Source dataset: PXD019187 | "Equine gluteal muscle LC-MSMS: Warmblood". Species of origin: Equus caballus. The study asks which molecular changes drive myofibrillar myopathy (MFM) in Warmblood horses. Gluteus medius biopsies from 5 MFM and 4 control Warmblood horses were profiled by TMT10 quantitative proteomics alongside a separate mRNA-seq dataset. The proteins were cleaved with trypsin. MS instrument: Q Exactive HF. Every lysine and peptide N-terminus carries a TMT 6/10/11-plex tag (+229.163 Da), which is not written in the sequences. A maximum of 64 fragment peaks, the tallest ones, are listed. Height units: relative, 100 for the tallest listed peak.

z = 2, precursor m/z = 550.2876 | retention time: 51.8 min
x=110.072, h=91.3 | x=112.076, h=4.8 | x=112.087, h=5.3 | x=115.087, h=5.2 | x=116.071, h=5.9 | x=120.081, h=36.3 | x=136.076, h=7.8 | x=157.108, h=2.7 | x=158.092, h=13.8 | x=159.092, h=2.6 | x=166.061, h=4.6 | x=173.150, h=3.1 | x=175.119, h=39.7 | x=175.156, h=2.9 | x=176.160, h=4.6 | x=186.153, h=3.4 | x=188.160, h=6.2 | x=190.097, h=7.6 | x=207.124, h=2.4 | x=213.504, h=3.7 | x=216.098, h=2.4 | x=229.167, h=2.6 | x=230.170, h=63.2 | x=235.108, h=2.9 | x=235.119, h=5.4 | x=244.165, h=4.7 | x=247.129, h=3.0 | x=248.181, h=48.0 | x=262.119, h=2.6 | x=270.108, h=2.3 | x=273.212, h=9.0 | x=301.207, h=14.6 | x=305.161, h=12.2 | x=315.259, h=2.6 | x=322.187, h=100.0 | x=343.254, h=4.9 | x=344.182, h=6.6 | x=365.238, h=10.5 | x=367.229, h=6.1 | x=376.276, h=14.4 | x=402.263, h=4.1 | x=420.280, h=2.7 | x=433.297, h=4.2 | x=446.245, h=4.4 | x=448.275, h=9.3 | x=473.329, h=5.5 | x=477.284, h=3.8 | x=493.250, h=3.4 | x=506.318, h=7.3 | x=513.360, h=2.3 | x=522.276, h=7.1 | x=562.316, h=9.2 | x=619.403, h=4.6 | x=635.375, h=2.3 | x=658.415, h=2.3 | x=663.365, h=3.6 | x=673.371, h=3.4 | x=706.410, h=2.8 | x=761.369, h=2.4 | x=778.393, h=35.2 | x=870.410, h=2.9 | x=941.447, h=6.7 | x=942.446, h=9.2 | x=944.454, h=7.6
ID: AFNTDFR
Estimated probability: 0.99
Next best: none close
Calculated monoisotopic mass: 1098.5661 Da
Precursor mass error: -5.0 ppm
Explained intensity: 51%
Backbone bonds with an ion: 6 of 6
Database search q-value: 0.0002
Protein match: Isovaleryl-CoA dehydrogenase, mitochondrial (IVD, A0A3Q2L685)
Position in protein: 430-436
Organism: Equus caballus
Neutral mass: 1098.561 Da
Interpreted peaks: Imm-R-NH3 112.087, Imm-F 120.081, y1-H2O 157.108, y1-NH3 158.092, y1 175.119, internal-NT 216.098, intact tag 230.170, internal-FN 262.119, a1 273.212, b1 301.207, y2-NH3 305.161, y2 322.187, a2 420.280, b2 448.275, b3 562.316, a4 635.375, b4 663.365, b5-NH3 761.369, b5 778.393